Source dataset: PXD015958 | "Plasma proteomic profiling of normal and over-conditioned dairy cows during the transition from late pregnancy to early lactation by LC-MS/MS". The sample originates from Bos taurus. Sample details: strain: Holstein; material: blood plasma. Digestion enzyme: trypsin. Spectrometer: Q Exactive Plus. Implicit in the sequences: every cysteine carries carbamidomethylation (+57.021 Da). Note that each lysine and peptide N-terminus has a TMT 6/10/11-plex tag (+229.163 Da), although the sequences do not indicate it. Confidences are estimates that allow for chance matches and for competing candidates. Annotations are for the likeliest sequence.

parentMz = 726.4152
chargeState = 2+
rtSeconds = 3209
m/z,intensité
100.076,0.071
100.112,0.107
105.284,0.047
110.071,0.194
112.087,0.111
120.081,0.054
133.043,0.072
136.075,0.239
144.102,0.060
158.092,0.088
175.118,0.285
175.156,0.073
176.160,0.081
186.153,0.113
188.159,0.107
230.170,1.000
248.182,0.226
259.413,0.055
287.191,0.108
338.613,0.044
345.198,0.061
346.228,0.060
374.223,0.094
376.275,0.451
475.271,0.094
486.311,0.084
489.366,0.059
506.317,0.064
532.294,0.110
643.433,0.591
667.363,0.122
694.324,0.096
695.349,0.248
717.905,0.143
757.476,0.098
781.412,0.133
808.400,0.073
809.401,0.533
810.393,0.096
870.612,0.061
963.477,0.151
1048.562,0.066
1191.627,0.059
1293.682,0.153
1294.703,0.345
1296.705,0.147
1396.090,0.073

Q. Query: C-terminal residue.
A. Lysine (K)

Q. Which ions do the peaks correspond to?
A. 136.075: immonium Y, 230.170: intact tag, 287.191: b1+, 346.228: a2+, 374.223: b2+, 376.275: y1+, 475.271: b3+, 489.366: y2+, 532.294: b4+, 643.433: y4+, 667.363: a5+, 695.349: b5+, 717.905: p-NH3++, 757.476: y5+, 809.401: b6+, 963.477: b8+

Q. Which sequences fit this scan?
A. GSTGYNPGLK (confident, 99%)

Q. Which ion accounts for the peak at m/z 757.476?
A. At m/z 757.476: y5+, corresponding to the last 5 residues (NPGLK), charge 1+.

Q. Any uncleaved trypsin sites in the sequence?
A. There are none.